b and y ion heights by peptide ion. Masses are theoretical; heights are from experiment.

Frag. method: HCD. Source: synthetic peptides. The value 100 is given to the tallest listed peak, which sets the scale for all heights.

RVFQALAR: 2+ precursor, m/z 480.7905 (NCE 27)
(175.12 100) y1
(246.16 5) y2
(256.18 5) b2
(266.16 2) b4^2
(301.67 10) b5^2
(358.22 7) b6^2
(359.24 2) y3
(393.73 3) b7^2
(403.25 3) b3
(430.28 6) y4
(531.30 8) b4
(602.34 24) b5
(705.40 18) y6
(715.42 28) b6
(786.46 47) b7
(804.47 33) y7

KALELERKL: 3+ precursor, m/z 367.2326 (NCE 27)
(132.10 24) y1
(208.65 15) y3^2
(260.20 7) y2
(313.22 7) b3
(329.72 14) y5^2
(394.24 23) y6^2
(416.30 23) y3
(442.27 13) b4
(450.78 39) y7^2
(484.80 6) b8^2
(486.30 78) y8^2
(545.34 65) y4
(658.42 71) y5
(787.47 100) y6
(840.49 12) b7
(900.55 6) y7

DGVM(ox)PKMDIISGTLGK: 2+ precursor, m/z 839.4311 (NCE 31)
(147.11 23) y1
(204.13 73) y2
(272.12 88) b3
(317.22 42) y3
(418.27 4) y4
(419.16 46) b4
(475.29 23) y5
(562.32 42) y6
(581.83 8) y11^2
(630.36 54) y12^2
(675.40 19) y7
(703.87 38) y13^2
(775.35 8) b7
(781.92 35) y15^2
(788.49 15) y8
(890.37 15) b8
(903.51 31) y9
(1003.46 23) b9
(1034.56 42) y10
(1116.54 19) b10
(1162.65 12) y11
(1259.70 100) y12
(1361.64 4) b13

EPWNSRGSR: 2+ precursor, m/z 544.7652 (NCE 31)
(175.12 6) y1
(319.17 3) y3
(431.72 4) y7^2
(480.24 100) y8^2
(676.35 1) y6
(914.41 3) b8

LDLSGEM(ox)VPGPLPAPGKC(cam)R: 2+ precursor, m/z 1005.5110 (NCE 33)
(175.12 6) y1
(229.12 2) b2
(335.15 3) y2
(429.23 3) b4
(575.31 8) y11^2
(615.30 3) b6
(617.32 21) y5
(762.33 7) b7
(785.41 31) y7
(861.40 6) b8
(891.46 6) y17^2
(995.55 8) y9
(1052.57 7) y10
(1149.62 100) y11
(1248.69 7) y12

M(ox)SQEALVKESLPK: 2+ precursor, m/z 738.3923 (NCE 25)
(147.11 7) y1
(235.07 10) b2
(244.17 100) y2
(357.25 4) y3
(363.13 18) b3
(444.28 13) y4
(492.18 14) b4
(563.21 11) b5
(573.32 10) y5
(621.36 13) y11^2
(664.87 7) y12^2
(676.30 10) b6
(701.42 27) y6
(775.37 17) b7
(800.49 25) y7
(913.57 19) y8
(984.61 28) y9
(1032.50 13) b9
(1113.65 23) y10
(1119.54 13) b10
(1232.62 34) b11
(1241.71 3) y11

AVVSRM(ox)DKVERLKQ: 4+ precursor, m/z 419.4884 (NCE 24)
(147.08 3) y1
(171.11 9) b2
(450.78 2) y7^2
(469.26 11) y11^3
(502.28 100) y12^3
(535.30 14) y13^3

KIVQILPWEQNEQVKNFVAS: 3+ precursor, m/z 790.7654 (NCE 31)
(106.05 22) y1
(177.09 52) y2
(242.19 4) b2
(276.16 3) y3
(341.25 9) b3
(348.24 5) b6^2
(396.77 4) b7^2
(469.31 8) b4
(489.81 2) b8^2
(554.33 2) b9^2
(582.40 46) b5
(665.36 13) y6
(675.38 2) b11^2
(695.48 100) b6
(739.90 5) b12^2
(764.43 5) y7
(792.53 6) b7
(803.93 4) b13^2
(838.41 1) y14^2
(853.47 8) b14^2
(892.49 3) y8
(917.51 3) b15^2
(974.54 29) b16^2
(978.61 15) b8
(1021.53 2) y9
(1048.07 20) b17^2
(1097.60 3) b18^2
(1107.66 13) b9
(1135.57 3) y10
(1349.76 2) b11
(1478.80 3) b12
(1606.86 1) b13
(1705.93 3) b14

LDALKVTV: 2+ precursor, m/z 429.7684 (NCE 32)
(118.09 26) y1
(219.13 28) y2
(229.12 100) b2
(300.16 67) b3
(318.20 3) y3
(371.23 1) b7^2
(413.24 7) b4
(446.30 61) y4
(559.38 22) y5
(630.42 34) y6
(640.40 13) b6
(741.45 6) b7
(745.45 34) y7

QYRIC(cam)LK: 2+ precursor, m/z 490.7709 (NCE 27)
(147.11 89) y1
(260.20 33) y2
(361.18 33) b5^2
(417.72 22) b6^2
(420.23 22) y3
(426.74 22) y6^2
(533.31 22) y4
(561.31 11) b4
(689.41 11) y5
(721.35 56) b5
(834.43 100) b6
(852.48 33) y6

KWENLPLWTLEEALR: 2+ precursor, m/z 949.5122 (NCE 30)
(175.12 7) y1
(288.20 2) y2
(315.18 11) b2
(359.24 5) y3
(444.22 12) b3
(488.28 7) y4
(558.27 3) b4
(614.34 2) y10^2
(617.33 4) y5
(671.35 38) b5
(730.41 5) y6
(768.40 2) b6
(831.46 13) y7
(881.49 4) b7
(885.46 3) y14^2
(1017.54 12) y8
(1067.57 3) b8
(1130.62 5) y9
(1227.67 100) y10
(1340.76 5) y11
(1454.80 4) y12
(1583.84 2) y13

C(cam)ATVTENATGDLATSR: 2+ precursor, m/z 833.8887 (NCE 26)
(232.08 28) b2
(262.15 6) y2
(333.12 48) b3
(363.20 16) y3
(432.19 12) b4
(434.24 13) y4
(533.24 6) b5
(547.32 13) y5
(719.37 34) y7
(820.42 57) y8
(847.36 7) b8
(891.45 30) y9
(1005.50 46) y10
(1134.54 42) y11
(1235.59 100) y12
(1334.65 20) y13
(1435.70 11) y14

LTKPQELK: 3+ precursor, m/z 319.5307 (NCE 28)
(147.11 6) y1
(260.20 6) y2
(307.68 8) y5^2
(371.73 6) y6^2
(389.24 6) y3
(422.25 4) y7^2
(517.30 4) y4
(614.35 100) y5

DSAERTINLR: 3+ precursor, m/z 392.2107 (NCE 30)
(175.12 22) y1
(203.07 8) b2
(288.20 9) y2
(386.74 18) y6^2
(402.25 27) y3
(451.26 72) y7^2
(486.78 100) y8^2
(515.33 7) y4
(530.30 39) y9^2
(616.38 10) y5
(660.29 1) b6